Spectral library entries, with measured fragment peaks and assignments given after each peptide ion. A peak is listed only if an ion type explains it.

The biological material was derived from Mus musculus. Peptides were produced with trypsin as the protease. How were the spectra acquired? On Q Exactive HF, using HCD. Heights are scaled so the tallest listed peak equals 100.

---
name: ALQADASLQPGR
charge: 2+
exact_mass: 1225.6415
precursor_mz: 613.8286
mz: [329.193,914.468,157.134,728.404,843.432,657.368,175.119,185.128,313.187,512.762,457.252,570.334,312.168,258.108,1025.500,339.202,158.092,315.130]
intensity: [100.0,70.8,68.7,61.0,48.6,41.2,40.0,33.2,30.3,24.9,20.3,19.9,13.2,11.4,11.3,10.4,9.0,8.8]
annotation: ["y3","y9","a2","y7","y8","y6","y1","b2","b3","y10-H2O²⁺","y4","y5","y3-NH3","internal ADA","y10-NH3","internal LQP","y1-NH3","internal QAD"]
Match probability: 0.99

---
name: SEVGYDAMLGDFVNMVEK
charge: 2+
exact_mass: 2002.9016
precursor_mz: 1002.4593
mz: [217.082,1038.494,136.076,189.087,620.309,336.118,1151.577,435.186,258.146,866.443,276.155,373.173,375.224,316.150,1282.610,345.161,506.263,407.156,129.102,719.373,120.081,1353.647,193.098,147.112,318.112,1468.685,488.253,350.135,704.290,229.118,355.161,633.254,298.140,246.091,203.084,474.202,221.092,157.097,279.097,286.140]
intensity: [100.0,49.7,48.5,41.5,34.4,29.6,27.5,24.3,23.0,20.7,20.6,20.0,19.5,18.7,17.3,16.7,16.6,15.5,13.5,13.1,13.0,11.7,11.6,10.9,10.9,10.8,10.7,10.5,10.5,10.0,9.2,9.1,8.9,8.2,8.1,7.9,7.8,7.6,7.6,7.6]
annotation: ["b2","y9","immonium Y","a2","y5","internal GYD","y10","internal VGYD","y2-H2O","y7","y2","b4","y3","b3","y11","internal VNM","y4","internal GYDA","y1-H2O","y6","immonium F","y12","internal GY-CO","y1","internal DAM","y13","y4-H2O","internal YDA","b7-H2O","internal EV","b4-H2O","b6-H2O","b3-H2O","internal NM","internal AM","internal NMVE","internal GY","internal VG","internal YD","internal EVG"]
Match probability: 0.99

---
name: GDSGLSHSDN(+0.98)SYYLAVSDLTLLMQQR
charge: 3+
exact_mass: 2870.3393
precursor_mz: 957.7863
mz: [136.076,562.276,675.359,431.236,1204.644,175.119,889.488,788.450,1117.598,1002.572,303.178,1221.461,1303.702,1374.752,277.154,249.159,1384.538,692.761,286.150,784.826,1203.443,215.139,971.371,258.145,185.128]
intensity: [100.0,54.0,44.4,33.2,31.5,27.2,26.8,22.0,15.3,15.2,14.0,11.9,10.1,9.7,9.7,9.7,9.6,9.3,9.0,8.4,7.7,7.4,7.3,6.5,6.0]
annotation: ["immonium Y","y4","y5","y3","y10","y1","y7","y6","y9","y8","y2","b12","y11","y12","internal YL","internal YL-CO","b13","b13²⁺","y2-NH3","b15²⁺","b12-H2O","internal LT","b10","internal SGL","internal LA"]
Match probability: 0.90